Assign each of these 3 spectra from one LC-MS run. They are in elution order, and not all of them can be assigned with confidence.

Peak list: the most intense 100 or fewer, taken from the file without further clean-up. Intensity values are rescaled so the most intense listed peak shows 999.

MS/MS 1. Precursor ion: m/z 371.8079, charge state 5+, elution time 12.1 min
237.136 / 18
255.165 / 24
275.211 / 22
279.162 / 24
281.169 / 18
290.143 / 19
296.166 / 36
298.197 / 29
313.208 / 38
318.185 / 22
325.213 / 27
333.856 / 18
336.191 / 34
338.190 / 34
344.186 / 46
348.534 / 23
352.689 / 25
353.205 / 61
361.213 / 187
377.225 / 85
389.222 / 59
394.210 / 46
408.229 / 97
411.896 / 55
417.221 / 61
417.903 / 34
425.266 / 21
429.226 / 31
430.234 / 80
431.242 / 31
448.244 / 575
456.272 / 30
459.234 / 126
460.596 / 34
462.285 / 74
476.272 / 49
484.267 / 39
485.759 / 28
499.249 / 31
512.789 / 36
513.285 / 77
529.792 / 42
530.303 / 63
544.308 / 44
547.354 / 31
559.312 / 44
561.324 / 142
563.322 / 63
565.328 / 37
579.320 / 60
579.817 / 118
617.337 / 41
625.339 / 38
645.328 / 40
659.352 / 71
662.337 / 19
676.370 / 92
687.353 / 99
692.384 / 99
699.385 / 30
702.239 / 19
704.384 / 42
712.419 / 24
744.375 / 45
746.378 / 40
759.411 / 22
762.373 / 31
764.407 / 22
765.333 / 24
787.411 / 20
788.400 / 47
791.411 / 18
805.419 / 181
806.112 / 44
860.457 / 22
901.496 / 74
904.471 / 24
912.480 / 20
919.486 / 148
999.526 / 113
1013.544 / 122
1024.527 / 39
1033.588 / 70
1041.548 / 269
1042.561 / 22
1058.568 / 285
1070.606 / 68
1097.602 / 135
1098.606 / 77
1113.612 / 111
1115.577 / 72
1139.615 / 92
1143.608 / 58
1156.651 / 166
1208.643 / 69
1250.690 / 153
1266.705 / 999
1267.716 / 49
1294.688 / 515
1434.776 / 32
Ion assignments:
361.213 y3
448.244 y4
561.324 y5
281.169 y5²⁺
460.596 y12³⁺
313.208 b2
476.272 b3
704.384 b5
352.689 b5²⁺
805.419 b6
1058.568 b8
529.792 b8²⁺
579.320 b9²⁺
1294.688 b10
791.411 b13²⁺
344.186 y3-NH3
430.234 y4-H2O
544.308 y5-NH3
1033.588 y9-NH3
459.234 b3-NH3
279.162 b4-H2O²⁺
687.353 b5-NH3
787.411 b6-H2O
788.400 b6-NH3
394.210 b6-H2O²⁺
1041.548 b8-NH3
1139.615 b9-H2O
676.370 a5
1266.705 a10
431.242 y4-H2O iso1
1042.561 b8-NH3 iso1
1267.716 a10 iso1
Likeliest peptide: RRYVETPRVHISSVR
Reliability: 0.99
Elemental formula: C80H135N29O22

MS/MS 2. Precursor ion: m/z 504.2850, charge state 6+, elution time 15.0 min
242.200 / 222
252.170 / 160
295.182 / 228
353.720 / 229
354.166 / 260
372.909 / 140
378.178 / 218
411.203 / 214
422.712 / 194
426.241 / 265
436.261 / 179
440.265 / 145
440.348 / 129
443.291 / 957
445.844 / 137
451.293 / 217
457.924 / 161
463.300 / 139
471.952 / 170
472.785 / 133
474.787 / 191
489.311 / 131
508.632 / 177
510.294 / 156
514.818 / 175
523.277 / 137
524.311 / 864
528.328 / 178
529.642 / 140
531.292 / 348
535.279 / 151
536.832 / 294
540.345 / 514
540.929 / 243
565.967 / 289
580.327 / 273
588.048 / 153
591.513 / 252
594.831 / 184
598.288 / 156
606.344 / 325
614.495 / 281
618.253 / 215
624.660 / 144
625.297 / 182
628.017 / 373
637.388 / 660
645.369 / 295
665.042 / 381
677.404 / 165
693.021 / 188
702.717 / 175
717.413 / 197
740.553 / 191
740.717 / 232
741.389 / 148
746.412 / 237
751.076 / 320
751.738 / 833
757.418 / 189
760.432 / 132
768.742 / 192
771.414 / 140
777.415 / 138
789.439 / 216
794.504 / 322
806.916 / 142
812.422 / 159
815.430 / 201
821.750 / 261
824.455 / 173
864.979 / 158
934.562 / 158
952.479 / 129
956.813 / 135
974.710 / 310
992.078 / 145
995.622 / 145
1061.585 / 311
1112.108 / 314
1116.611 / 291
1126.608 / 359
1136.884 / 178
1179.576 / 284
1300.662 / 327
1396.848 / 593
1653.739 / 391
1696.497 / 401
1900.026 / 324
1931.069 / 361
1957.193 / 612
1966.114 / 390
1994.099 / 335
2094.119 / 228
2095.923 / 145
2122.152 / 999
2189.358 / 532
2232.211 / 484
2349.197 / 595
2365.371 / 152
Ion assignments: no ion series assigned
Likeliest peptide: not identified

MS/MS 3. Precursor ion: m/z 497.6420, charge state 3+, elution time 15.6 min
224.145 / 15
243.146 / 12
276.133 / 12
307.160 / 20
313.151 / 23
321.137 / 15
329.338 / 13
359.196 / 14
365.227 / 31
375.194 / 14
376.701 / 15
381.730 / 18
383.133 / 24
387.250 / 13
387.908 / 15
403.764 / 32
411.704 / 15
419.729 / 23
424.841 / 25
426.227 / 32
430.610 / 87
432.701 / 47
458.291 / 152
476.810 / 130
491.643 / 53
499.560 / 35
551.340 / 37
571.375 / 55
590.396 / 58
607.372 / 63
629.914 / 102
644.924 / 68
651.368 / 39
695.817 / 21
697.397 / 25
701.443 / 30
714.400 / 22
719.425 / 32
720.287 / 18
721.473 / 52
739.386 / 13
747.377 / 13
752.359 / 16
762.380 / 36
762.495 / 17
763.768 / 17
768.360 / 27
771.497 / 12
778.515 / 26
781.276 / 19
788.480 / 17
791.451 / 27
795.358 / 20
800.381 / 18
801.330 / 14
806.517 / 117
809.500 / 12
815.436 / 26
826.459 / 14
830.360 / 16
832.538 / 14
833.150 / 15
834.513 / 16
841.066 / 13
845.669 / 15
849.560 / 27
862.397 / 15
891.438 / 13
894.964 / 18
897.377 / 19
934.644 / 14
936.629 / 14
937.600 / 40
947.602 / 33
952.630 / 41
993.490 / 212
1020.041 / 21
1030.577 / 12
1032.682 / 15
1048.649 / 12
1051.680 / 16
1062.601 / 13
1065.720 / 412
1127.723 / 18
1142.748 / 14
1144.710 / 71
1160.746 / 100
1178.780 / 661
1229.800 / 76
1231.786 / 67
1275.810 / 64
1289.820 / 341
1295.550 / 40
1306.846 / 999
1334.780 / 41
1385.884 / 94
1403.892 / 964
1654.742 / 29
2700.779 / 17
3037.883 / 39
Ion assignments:
458.291 y4
571.375 y5
952.630 y8
476.810 y8²⁺
1065.720 y9
1178.780 y10
1306.846 y11
1403.892 y12
313.151 b3
426.227 b4
1231.786 b11
934.644 y8-H2O
1048.649 y9-NH3
1160.746 y10-H2O
1289.820 y11-NH3
644.924 y11-H2O²⁺
1385.884 y12-H2O
607.372 b11-H2O²⁺
491.643 prec-H2O³⁺
Likeliest peptide: SPQLLPRKLPTLK
Reliability: 0.90
Elemental formula: C69H123N19O17

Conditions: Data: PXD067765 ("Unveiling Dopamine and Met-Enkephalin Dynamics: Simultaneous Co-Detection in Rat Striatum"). Sample: Rattus norvegicus. The experiment did not involve protease digestion of the sample. Acquisition was done on timsTOF Pro 2.